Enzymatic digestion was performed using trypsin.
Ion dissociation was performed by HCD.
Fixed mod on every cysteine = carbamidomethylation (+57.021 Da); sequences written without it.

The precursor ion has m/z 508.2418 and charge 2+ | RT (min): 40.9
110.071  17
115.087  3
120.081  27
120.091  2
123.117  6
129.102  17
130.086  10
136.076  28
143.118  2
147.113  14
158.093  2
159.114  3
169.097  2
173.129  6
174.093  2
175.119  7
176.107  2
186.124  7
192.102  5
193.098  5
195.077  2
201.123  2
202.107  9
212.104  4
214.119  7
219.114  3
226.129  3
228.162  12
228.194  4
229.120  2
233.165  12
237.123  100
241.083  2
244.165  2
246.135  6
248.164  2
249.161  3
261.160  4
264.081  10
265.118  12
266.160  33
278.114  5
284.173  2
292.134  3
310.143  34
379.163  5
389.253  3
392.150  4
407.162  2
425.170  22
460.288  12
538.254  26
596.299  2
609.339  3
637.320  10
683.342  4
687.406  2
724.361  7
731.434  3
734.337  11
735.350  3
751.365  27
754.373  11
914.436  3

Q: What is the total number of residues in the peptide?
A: Number of residues: 8.

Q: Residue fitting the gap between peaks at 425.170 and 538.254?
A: Subtraction gives 113.084, which matches the residue mass of leucine or isoleucine (L/I) (113.084).

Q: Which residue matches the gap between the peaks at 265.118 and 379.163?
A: The distance between the peaks is 114.045, which fits the residue mass of asparagine (N), 114.043.

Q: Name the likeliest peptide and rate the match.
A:
  TYNVLDM[Dioxidation]K (confidence 90%)

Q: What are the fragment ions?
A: y1-H2O at 129.10, y1-NH3 at 130.09, imm(Y) at 136.08, y1 at 147.11, internal-NV-CO at 186.12, internal-LD-CO at 201.12, internal-NV at 214.12, internal-LD at 229.12, a2 at 237.12, b2 at 265.12, internal-YN at 278.11, y2-H2O at 292.13, y2 at 310.14, b3 at 379.16, internal-LDM[Dioxidation] at 392.15, y3-H2O at 407.16, y3 at 425.17, y4 at 538.25, y5 at 637.32, y6-NH3 at 734.34, y6 at 751.37, y7 at 914.44

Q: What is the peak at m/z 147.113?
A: Peak m/z 147.113 -> y1: the last residue (K), charge 1+.

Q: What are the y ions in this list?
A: y1, y2, y3, y4, y5, y6 and y7.